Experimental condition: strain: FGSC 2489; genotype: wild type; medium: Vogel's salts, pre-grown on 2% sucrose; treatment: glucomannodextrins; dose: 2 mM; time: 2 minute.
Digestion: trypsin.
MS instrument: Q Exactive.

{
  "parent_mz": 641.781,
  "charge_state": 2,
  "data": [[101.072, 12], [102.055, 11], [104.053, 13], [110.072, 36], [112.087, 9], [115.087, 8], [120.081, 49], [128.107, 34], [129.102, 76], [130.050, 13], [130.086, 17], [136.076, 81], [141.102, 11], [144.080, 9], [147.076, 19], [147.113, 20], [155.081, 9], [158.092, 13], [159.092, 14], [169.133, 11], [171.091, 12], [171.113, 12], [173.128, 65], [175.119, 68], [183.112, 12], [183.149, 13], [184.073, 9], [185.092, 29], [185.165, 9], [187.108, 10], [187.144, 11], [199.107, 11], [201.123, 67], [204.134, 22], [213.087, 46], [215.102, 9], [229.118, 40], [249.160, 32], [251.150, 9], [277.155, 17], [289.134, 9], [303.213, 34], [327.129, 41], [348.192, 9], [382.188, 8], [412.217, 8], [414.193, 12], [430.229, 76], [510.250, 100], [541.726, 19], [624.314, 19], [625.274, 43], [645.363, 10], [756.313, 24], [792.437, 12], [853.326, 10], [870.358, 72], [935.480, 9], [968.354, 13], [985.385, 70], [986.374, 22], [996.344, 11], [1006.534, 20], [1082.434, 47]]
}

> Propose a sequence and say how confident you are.
VTPDNMDGFMR
Assignment confidence: high
Runners-up: none in contention

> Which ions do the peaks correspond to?
104.053 imm. M; 112.087 imm. R-NH3; 120.081 imm. F; 158.092 y1-NH3; 171.113 internal TP-CO; 173.128 a2; 175.119 y1; 183.112 b2-H2O; 185.092 internal PD-CO; 199.107 internal TP; 201.123 b2; 213.087 internal PD; 289.134 y2-NH3; 327.129 internal PDN; 510.250 y4; 541.726 y9++; 625.274 y5; 756.313 y6; 853.326 y7-NH3; 870.358 y7; 968.354 y8-NH3; 985.385 y8; 1082.434 y9